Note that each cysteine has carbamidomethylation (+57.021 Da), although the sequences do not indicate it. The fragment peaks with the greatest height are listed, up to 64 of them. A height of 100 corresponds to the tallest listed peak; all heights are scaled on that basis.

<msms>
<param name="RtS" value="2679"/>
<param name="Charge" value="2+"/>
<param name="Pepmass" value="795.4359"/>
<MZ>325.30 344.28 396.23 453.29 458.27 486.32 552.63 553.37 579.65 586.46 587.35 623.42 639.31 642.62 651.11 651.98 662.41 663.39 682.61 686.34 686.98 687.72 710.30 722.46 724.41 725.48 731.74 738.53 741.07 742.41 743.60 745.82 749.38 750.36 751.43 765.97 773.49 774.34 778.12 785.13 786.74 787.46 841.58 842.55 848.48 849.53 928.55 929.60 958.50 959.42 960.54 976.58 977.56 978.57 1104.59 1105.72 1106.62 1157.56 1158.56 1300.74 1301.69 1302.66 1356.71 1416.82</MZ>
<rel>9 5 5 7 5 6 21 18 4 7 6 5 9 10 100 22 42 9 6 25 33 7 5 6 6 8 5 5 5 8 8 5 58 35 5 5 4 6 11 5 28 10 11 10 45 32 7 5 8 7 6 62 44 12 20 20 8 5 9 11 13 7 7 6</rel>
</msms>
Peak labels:
a5: 458.27
b5: 486.32
a6: 586.46
y11^2: 651.11
y5: 662.41
y5 isotope: 663.39
y12^2: 686.34
b7-H2O: 724.41
b7-NH3: 725.48
b7: 742.41
y6: 749.38
y6 isotope: 750.36
precursor-H2O^2: 786.74
b8: 841.58
y7: 848.48
y7 isotope: 849.53
b9: 928.55
b9 isotope: 929.60
y8-H2O: 958.50
y8: 976.58
y8 isotope: 977.56
y9: 1104.59
y11: 1300.74
Matches:
- FAAPVKQVSPFNER, 0.99
Calculated monoisotopic mass: 1588.8362 Da
Precursor mass error: +13.2 ppm
Bonds covered: 7 of 13
Order not shown by the fragments: F1-A2, P4-V5, P10-R14

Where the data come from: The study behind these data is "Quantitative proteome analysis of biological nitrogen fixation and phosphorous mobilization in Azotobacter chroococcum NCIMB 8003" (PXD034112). Cells washed in phosphate buffer, sonicated, proteins precipitated with 2D Clean-Up kit, resuspended in urea buffer; label-free LC-MS/MS on Orbitrap Fusion. The sample: organism: Azotobacter chroococcum; strain: NCIMB 8003; material: cells. The peptides result from digestion with trypsin. Precursors were fragmented using CID; instrument: Orbitrap Fusion. MS2 resolution: low (0.5 m/z tolerance).